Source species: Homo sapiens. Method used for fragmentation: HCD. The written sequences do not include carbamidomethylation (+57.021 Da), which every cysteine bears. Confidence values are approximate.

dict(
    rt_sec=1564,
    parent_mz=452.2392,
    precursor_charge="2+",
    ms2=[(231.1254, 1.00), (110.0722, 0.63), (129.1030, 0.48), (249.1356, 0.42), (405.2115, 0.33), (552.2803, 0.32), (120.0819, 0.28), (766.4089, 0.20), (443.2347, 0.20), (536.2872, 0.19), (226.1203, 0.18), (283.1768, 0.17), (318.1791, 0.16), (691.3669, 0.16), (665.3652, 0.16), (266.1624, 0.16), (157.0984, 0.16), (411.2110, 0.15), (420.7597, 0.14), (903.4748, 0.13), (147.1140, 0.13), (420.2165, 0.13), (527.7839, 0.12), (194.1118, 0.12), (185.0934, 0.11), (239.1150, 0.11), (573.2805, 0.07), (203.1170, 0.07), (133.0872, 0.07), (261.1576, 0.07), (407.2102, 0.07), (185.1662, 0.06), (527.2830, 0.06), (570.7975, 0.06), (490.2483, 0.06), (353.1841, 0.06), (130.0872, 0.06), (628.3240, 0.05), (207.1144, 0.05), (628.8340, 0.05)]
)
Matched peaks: {"y1 +K": 147.1140, "y2 +N": 261.1576, "y3 +G": 318.1791, "y4 +S": 405.2115, "y5 +F": 552.2803, "y6 +L": 665.3652, "y7 +T": 766.4089, "b2 +HT": 239.1150, "y1-H2O": 129.1030, "y1-NH3": 130.0872, "precursor-H2O++": 443.2347, "precursor": 903.4748, "immonium H": 110.0722, "immonium F": 120.0819}
Rank 1: HTLFSGNK
Match confidence: confident, 99%
Mods: none
Formula: C40H62N12O12
Theoretical neutral mass: 902.4610 Da
Explained intensity: 45%
Backbone bonds with an ion: 7 of 7
Precursor neutral mass: 902.464 Da
Residues whose order the peaks leave open: none